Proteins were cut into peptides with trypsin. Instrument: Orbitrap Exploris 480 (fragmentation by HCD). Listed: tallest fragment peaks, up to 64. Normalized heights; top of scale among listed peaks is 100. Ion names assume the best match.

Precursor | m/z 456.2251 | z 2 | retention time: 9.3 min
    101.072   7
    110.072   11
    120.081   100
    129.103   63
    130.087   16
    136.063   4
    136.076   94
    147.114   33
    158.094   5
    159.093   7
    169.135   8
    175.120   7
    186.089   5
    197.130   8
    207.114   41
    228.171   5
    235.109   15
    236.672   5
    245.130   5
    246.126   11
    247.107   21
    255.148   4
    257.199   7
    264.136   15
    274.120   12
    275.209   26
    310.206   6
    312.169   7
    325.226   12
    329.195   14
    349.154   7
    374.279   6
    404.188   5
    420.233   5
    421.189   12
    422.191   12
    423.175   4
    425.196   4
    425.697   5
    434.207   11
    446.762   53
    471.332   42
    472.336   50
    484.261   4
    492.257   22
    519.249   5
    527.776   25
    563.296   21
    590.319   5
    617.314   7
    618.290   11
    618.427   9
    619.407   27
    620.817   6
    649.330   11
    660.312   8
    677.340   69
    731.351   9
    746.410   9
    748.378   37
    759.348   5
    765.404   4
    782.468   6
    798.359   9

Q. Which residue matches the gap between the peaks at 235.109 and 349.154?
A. The gap comes to 114.045. The residue that fits is asparagine (N), residue mass 114.043.

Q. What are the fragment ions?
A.
* 175.120 = y1+ +R
* 329.195 = y3+ +GP
* 492.257 = y4+ +Y
* 563.296 = y5+ +A
* 677.340 = y6+ +N
* 748.378 = y7+ +A
* 235.109 = b2+ +YA
* 349.154 = b3+ +N
* 158.094 = y1-NH3+
* 255.148 = y2-NH3+
* 312.169 = y3-NH3+
* 660.312 = y6-NH3+
* 731.351 = y7-NH3+
* 207.114 = a2+
* 136.076 = immonium Y

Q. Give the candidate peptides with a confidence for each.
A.
  YANAYGPR, 99%

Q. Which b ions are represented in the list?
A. b2 and b3.

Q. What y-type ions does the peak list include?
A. y1, y3, y4, y5, y6 and y7.

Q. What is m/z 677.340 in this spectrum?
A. At m/z 677.340: y6+, corresponding to the last 6 residues (NAYGPR), charge 1+.

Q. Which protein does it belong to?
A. NAD dependent epimerase/dehydratase family (DEACI_2078, A0A8S0X7A8), residues 168 to 175.